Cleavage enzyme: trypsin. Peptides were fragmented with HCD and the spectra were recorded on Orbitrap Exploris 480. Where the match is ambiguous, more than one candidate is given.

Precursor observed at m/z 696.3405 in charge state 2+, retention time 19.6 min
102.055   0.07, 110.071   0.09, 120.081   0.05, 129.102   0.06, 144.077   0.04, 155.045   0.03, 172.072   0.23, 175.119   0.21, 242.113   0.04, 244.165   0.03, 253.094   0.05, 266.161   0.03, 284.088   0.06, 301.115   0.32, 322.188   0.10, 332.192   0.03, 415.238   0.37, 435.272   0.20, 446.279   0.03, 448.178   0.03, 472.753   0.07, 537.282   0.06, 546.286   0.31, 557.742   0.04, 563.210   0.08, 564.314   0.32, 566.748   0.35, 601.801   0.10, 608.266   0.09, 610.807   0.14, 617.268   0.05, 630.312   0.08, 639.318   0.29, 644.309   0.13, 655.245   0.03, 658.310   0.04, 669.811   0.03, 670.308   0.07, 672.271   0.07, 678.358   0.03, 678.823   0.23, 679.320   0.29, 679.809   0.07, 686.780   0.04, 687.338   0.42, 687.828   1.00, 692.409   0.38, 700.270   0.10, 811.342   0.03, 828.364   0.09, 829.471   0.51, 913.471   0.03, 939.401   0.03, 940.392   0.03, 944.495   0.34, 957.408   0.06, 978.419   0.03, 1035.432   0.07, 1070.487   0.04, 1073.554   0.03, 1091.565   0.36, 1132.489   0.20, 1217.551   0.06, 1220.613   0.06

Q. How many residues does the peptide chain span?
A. Its length is 11 residues.

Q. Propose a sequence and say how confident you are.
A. NGEFDHKELFR [0.99]

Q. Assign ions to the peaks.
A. 102.055 immonium E, 110.071 immonium H, 120.081 immonium F, 144.077 a2, 155.045 b2-NH3, 172.072 b2, 175.119 y1, 253.094 DH internal, 266.161 HK internal, 284.088 b3-NH3, 301.115 b3, 322.188 y2, 415.238 y6++, 435.272 y3, 472.753 y7++, 537.282 y8-H2O++, 546.286 y8++, 563.210 b5, 564.314 y4, 601.801 y9-H2O++, 610.807 y9++, 630.312 y10-H2O++, 639.318 y10++, 672.271 a6, 687.338 parent-H2O++, 687.828 parent-NH3++, 692.409 y5, 700.270 b6, 811.342 b7-NH3, 828.364 b7, 829.471 y6, 939.401 b8-H2O, 944.495 y7, 957.408 b8, 1070.487 b9, 1073.554 y8-H2O, 1091.565 y8, 1217.551 b10, 1220.613 y9

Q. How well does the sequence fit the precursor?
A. From the calculated m/z, 696.3388, an error of +2.5 ppm follows.

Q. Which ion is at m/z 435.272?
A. The m/z 435.272 peak is y3, meaning the last 3 residues (LFR), charge 1+.

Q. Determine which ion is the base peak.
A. Assignment for m/z 687.828: parent-NH3++, i.e. the whole peptide after loss of ammonia.